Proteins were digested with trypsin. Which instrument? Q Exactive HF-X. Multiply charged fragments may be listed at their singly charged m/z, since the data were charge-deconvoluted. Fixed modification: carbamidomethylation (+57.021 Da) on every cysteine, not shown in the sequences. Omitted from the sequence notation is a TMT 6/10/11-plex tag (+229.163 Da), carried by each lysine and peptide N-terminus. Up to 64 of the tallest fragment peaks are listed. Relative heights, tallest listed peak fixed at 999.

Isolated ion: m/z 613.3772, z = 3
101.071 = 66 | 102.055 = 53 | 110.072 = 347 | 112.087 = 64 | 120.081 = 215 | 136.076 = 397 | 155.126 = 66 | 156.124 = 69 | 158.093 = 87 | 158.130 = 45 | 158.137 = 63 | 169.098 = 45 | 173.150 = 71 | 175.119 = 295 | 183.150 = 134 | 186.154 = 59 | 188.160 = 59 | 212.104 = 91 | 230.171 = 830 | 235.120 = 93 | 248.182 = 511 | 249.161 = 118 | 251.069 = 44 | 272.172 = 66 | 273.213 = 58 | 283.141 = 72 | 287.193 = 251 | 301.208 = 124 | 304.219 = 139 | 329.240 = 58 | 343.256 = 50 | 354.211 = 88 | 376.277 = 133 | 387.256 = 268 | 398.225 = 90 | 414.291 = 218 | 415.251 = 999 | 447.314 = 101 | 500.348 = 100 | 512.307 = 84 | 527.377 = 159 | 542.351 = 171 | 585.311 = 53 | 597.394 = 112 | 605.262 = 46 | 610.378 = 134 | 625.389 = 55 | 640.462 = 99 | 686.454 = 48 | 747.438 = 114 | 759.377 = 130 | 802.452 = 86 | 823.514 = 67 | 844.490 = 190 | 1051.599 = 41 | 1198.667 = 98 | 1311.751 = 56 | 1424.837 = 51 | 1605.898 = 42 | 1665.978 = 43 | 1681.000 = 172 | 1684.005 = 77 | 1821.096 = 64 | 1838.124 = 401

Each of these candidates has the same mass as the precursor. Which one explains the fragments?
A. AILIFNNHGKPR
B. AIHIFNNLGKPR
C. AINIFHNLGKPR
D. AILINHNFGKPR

Answer: A
The counts of b and y ions that match are 12 for A, 6 for B, 6 for C and 10 for D.

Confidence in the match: confident
Ions assigned: 110.072 = Imm-H, 112.087 = Imm-R-NH3, 120.081 = Imm-F, 158.093 = y1-NH3, 175.119 = y1, 230.171 = cleaved tag, 272.172 = y2, 273.213 = a1, 301.208 = b1, 414.291 = b2, 527.377 = b3, 640.462 = b4, 686.454 = y4, 823.514 = y5, 1051.599 = y7, 1198.667 = y8, 1311.751 = y9, 1424.837 = y10, 1838.124 = p